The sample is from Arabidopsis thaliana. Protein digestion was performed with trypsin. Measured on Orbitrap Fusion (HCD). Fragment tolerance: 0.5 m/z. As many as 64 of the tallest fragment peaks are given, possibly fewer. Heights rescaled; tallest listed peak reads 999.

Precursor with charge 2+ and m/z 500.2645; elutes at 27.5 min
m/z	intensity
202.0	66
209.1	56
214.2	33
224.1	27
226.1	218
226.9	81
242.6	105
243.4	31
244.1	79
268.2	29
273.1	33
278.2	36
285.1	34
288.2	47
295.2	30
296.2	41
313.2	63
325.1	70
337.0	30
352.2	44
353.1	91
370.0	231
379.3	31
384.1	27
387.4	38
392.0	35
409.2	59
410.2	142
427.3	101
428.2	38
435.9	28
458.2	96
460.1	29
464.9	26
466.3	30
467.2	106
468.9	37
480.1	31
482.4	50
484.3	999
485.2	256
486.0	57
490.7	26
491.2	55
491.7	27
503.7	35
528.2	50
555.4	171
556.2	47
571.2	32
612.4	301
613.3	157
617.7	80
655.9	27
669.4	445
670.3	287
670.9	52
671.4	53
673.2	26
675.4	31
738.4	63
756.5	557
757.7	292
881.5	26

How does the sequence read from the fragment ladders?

The precursor at m/z 500.2645 with charge 2+ has a neutral mass of 998.514 Da.

y ladder (C-terminus first), start = water + proton (19.018):
y2 288.2: +269.2 = possibly L/I + R (order not shown)
y3 387.4: +99.2 = V
y4 484.3: +96.9 = P
y5 555.4: +71.1 = A
y6 612.4: +57.0 = G
y7 669.4: +57.0 = G
y8 756.5: +87.1 = S
Interval from the last y ion to the full peptide (MH+): 243.0 = possibly D + K/Q, or E + N, or G + W, or R + S (order not shown)

Together the steps give <gap 243.0>SGGAPV<gap 269.2>, with each open stretch written as its mass.

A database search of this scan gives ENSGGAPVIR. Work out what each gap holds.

243.0 = EN (calculated 243.086)
269.2 = IR (calculated 269.185)
Total: 998.515 Da calculated, 998.514 Da from the precursor.

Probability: 0.99
Interpreted peaks:
| m/z | ion |
|---|---|
| 226.1 | b2-H2O |
| 244.1 | b2 |
| 288.2 | y2 |
| 313.2 | b3-H2O |
| 370.0 | y8-H2O^2 or b4-H2O |
| 387.4 | y3 |
| 466.3 | y4-H2O |
| 467.2 | y4-NH3 |
| 484.3 | y4 |
| 485.2 | y4 iso1 |
| 555.4 | y5 |
| 556.2 | y5 iso1 |
| 612.4 | y6 |
| 669.4 | y7 |
| 738.4 | y8-H2O |
| 756.5 | y8 |
| 757.7 | y8 iso1 |